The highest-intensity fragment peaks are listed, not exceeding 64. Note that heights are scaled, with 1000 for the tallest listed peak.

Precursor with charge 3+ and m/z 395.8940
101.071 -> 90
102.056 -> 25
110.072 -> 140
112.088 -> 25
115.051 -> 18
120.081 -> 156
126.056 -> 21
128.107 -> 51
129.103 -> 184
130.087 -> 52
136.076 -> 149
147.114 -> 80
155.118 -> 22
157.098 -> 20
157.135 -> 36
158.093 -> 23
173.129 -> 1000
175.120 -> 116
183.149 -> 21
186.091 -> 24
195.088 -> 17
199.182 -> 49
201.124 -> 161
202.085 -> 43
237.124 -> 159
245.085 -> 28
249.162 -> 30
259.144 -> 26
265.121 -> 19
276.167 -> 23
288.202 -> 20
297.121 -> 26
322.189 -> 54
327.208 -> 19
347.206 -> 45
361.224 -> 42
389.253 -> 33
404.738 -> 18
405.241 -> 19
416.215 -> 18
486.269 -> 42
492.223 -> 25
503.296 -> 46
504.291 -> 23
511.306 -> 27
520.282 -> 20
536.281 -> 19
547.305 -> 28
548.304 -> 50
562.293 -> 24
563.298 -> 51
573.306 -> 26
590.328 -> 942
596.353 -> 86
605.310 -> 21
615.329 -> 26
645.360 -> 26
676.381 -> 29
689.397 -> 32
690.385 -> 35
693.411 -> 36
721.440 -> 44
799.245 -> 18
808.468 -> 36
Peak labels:
  129.103 y1-H2O
  237.124 a2
  136.076 imm(Y)
  110.072 imm(H)
  101.071 imm(Q)
  147.114 y1
  130.087 y1-NH3
  721.440 y6
  361.224 y6^2+
  808.468 y7
  511.306 y4
  562.293 b5
  520.282 b9^2+
  265.121 b2
  404.738 y7^2+
Possible peptides:
1. TYISPIHVQK: 80%

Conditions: The sample analysed here came from Saccharomyces cerevisiae. Sample conditions: material: mitochondria; genotype: fmp40 deletion; method: Orbitrap Exploris 480, DDA positive mode. The proteins underwent trypsin digestion. Acquired with HCD fragmentation.